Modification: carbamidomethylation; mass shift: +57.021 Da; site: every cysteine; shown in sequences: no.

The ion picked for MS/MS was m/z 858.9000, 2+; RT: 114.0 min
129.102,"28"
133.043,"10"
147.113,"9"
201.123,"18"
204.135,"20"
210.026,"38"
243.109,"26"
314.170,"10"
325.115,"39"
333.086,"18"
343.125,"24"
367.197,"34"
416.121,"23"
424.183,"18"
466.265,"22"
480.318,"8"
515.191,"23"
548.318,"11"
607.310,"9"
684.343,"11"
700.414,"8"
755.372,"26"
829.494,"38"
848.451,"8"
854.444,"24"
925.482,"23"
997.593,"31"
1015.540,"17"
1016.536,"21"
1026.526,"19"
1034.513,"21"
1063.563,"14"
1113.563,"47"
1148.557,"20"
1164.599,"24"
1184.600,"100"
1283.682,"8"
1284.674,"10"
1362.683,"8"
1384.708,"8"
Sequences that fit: {"DGCTVASTAVASMVYGK": "99%"}
PTMs: only the fixed ones; Theoretical neutral mass: 1715.7859 Da; Precursor error: -0.2 ppm; Bond coverage: 13 of 16; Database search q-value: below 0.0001; Protein: Uncharacterized protein C05D11.1 (C05D11.1, P48053); Protein's organism: Caenorhabditis elegans; Precursor neutral mass: 1715.785 Da; Stretches of unproven order: D1-C3, S12-M13
Peak assignments:
129.102,"28" (y1-H2O)
133.043,"10" (Imm-C(cam))
147.113,"9" (y1)
201.123,"18" (internal TV)
204.135,"20" (y2)
210.026,"38" (unknown)
243.109,"26" (unknown)
314.170,"10" (unknown)
325.115,"39" (unknown)
333.086,"18" (b3)
343.125,"24" (unknown)
367.197,"34" (y3)
416.121,"23" (b4-H2O)
424.183,"18" (unknown)
466.265,"22" (y4)
480.318,"8" (unknown)
515.191,"23" (b5-H2O)
548.318,"11" (unknown)
607.310,"9" (unknown)
684.343,"11" (y6)
700.414,"8" (unknown)
755.372,"26" (y7)
829.494,"38" (unknown)
848.451,"8" (unknown)
854.444,"24" (y8)
925.482,"23" (y9)
997.593,"31" (unknown)
1015.540,"17" (unknown)
1016.536,"21" (unknown)
1026.526,"19" (y10)
1034.513,"21" (unknown)
1063.563,"14" (unknown)
1113.563,"47" (y11)
1148.557,"20" (unknown)
1164.599,"24" (unknown)
1184.600,"100" (y12)
1283.682,"8" (y13)
1284.674,"10" (unknown)
1362.683,"8" (unknown)
1384.708,"8" (y14)

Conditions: The sample derives from Caenorhabditis elegans. Sample conditions: material: whole worms; extract: tryptic digest of worm lysate. Digest: trypsin. Recorded on Q Exactive.